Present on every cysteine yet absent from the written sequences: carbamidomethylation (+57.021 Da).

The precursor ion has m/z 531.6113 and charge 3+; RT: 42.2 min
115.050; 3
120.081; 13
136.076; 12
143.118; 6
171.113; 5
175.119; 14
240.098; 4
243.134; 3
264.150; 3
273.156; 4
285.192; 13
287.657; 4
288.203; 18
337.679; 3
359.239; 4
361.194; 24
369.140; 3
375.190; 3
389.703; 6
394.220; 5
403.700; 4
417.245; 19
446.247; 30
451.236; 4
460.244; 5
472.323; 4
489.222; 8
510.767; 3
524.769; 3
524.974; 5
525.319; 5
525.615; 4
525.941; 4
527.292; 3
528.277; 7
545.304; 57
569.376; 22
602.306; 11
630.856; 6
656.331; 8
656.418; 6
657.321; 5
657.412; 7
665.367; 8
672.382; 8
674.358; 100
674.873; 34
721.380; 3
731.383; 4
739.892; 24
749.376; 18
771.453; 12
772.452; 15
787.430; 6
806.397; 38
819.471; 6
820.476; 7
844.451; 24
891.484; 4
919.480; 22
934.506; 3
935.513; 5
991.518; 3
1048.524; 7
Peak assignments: {"y1": 175.119, "y2": 288.203, "y3": 417.245, "y4": 545.304, "y4^2+": 273.156, "y5^2+": 337.679, "y6": 787.430, "y6^2+": 394.220, "y7": 844.451, "y8": 991.518, "y10^2+": 630.856, "y12^2+": 739.892, "b2": 115.050, "b5": 489.222, "b6": 602.306, "b7": 749.376, "b7^2+": 375.190, "b8": 806.397, "b8^2+": 403.700, "b9": 919.480, "b9^2+": 460.244, "b10": 1048.524, "b10^2+": 524.769, "y4-H2O": 527.292, "y4-NH3": 528.277, "y4-H2O^2+": 264.150, "y5-H2O": 656.331, "y5-NH3": 657.321, "y11-H2O^2+": 665.367, "y12-NH3^2+": 731.383, "b9-H2O^2+": 451.236, "a7": 721.380, "a9": 891.484, "p-NH3^3+": 525.941, "internal GL-CO": 143.118, "internal GL": 171.113, "internal LE": 243.134, "immonium F": 120.081}
Best hit: GGMSRLFGLEQEIR, 99%
Modifications: none
Elemental formula: C68H113N21O21S
Monoisotopic mass: 1591.8141 Da
Bonds covered: 11 of 13
Observed mass: 1591.812 Da
Residues the ladder does not order: M3-S4
Another precursor seems to contribute: FPRTVAVYSPLALR, charge 3, m/z 530.64; its peaks: y3 359.239, y4 472.323, y5 569.376, b6 672.382, b7 771.453, y7 819.471

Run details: Recorded for this sample: run type: standard. Method used for fragmentation: HCD. Material: synthetic peptides.